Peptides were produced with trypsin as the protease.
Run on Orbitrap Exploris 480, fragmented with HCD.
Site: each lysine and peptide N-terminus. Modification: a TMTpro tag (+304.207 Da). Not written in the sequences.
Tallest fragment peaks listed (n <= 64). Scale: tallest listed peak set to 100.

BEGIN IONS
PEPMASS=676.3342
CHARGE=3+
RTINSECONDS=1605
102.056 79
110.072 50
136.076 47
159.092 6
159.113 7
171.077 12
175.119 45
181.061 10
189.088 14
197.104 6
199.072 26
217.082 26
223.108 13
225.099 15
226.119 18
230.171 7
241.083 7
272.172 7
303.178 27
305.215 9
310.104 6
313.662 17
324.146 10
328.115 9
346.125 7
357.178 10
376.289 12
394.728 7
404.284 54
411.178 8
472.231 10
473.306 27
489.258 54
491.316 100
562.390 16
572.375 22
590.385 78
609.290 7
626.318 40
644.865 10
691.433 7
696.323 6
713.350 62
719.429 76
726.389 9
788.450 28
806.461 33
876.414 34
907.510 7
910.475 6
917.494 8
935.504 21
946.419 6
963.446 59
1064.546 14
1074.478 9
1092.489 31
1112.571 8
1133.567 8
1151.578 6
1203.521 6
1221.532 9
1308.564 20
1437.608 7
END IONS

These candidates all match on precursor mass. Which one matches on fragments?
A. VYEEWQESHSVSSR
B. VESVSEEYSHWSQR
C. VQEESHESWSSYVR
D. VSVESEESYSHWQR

It's D: VSVESEESYSHWQR. Totals of matched b and y ions: 2 for A, 13 for B, 2 for C and 21 for D.

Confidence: almost certain
Labelled peaks:
102.056,E immonium
110.072,H immonium
136.076,Y immonium
159.092,W immonium
175.119,y1
189.088,internal-ES-CO
197.104,internal-SH-CO
199.072,internal-ES-H2O
217.082,internal-ES
225.099,internal-SH
303.178,y2
305.215,tag ion
313.662,y4^2
324.146,internal-HW
328.115,internal-ESE-H2O
346.125,internal-ESE
357.178,y5^2
376.289,a1
404.284,b1
411.178,internal-SHW
472.231,y3-NH3
473.306,b2-H2O
489.258,y3
491.316,b2
562.390,a3
572.375,b3-H2O
590.385,b3
609.290,y4-NH3
626.318,y4
691.433,a4
696.323,y5-NH3
713.350,y5
719.429,b4
788.450,b5-H2O
806.461,b5
876.414,y6
907.510,a6
917.494,b6-H2O
935.504,b6
946.419,y7-NH3
963.446,y7
1064.546,b7
1074.478,y8-H2O
1092.489,y8
1133.567,b8-H2O
1151.578,b8
1203.521,y9-H2O
1221.532,y9
1308.564,y10
1437.608,y11